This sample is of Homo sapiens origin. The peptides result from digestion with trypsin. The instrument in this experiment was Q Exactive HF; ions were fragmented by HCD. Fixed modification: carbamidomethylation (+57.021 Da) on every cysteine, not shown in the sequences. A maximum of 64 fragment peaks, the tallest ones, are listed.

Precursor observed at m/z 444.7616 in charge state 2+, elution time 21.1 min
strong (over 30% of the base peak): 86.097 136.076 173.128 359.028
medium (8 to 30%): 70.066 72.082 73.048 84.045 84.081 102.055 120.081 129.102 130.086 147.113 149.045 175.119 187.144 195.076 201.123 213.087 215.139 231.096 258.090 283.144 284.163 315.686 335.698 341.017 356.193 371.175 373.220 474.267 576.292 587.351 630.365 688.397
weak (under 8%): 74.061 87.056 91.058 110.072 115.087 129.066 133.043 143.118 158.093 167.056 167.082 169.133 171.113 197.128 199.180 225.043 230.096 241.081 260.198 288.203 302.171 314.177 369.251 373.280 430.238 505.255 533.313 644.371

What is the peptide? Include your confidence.
SLTLTPTR
Conf.: 99%

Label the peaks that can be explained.
immonium P at 70.066; immonium T at 74.061; immonium L/I at 86.097; y1-NH3+ at 158.093; a2+ at 173.128; y1+ at 175.119; int. LT-CO at 187.144; int. LT-H2O at 197.128; b2+ at 201.123; int. LT at 215.139; b3-H2O+ at 284.163; b3+ at 302.171; y6-H2O++ at 335.698; y3-NH3+ at 356.193; y3+ at 373.220; y4+ at 474.267; y5+ at 587.351; y6+ at 688.397

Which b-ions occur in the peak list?
b2 and b3.